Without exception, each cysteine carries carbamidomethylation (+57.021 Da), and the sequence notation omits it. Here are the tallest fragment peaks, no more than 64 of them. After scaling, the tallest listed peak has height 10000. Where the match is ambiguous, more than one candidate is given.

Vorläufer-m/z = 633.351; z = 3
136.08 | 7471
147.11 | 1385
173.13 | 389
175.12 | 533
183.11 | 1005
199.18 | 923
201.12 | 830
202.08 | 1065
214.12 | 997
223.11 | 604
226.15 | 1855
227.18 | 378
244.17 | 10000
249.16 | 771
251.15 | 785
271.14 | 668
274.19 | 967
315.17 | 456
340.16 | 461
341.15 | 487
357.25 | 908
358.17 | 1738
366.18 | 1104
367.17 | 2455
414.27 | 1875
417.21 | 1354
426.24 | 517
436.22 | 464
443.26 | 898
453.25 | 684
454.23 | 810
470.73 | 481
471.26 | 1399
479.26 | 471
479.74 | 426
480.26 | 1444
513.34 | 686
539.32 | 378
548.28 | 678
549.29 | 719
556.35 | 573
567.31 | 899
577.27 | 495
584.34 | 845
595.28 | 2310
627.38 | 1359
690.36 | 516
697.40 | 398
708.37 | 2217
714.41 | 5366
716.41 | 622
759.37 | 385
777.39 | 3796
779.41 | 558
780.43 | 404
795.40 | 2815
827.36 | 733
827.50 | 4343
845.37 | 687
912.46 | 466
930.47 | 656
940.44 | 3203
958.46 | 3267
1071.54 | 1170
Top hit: TQHLDLSYILSNVGLPK 99%
Theoretical neutral mass: 1897.0309 Da | Explained intensity: 76% | Bonds covered: 14 of 16 | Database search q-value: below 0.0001 | Neutral mass: 1897.031 Da
Peak labels: 136.08 -> immonium Y, 147.11 -> y1, 173.13 -> LS-CO internal, 183.11 -> LS-H2O internal, 199.18 -> IL-CO internal, 201.12 -> LS internal, 202.08 -> SN internal, 214.12 -> NV internal, 226.15 -> y2-H2O, 227.18 -> IL internal, 244.17 -> y2, 251.15 -> HL internal, 271.14 -> NVG internal, 315.17 -> LSN internal, 357.25 -> y3, 358.17 -> SNVG internal, 366.18 -> HLD internal, 367.17 -> b3, 414.27 -> y4, 470.73 -> b8-H2O^2, 479.26 -> HLDL internal, 479.74 -> b8^2, 480.26 -> b4, 513.34 -> y5, 577.27 -> b5-H2O, 595.28 -> b5, 627.38 -> y6, 690.36 -> b6-H2O, 708.37 -> b6, 714.41 -> y7, 777.39 -> b7-H2O, 795.40 -> b7, 827.50 -> y8, 930.47 -> a8, 958.46 -> b8, 1071.54 -> b9

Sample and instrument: The sample material stems from Glycine max. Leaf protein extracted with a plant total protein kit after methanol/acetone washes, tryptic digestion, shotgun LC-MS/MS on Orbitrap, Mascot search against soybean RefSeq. Conditions of this sample: material: leaf; setting: growth chamber, vermiculite; time: 28 days after planting. The protein sample was treated with trypsin for digestion. Instrument: Q Exactive HF.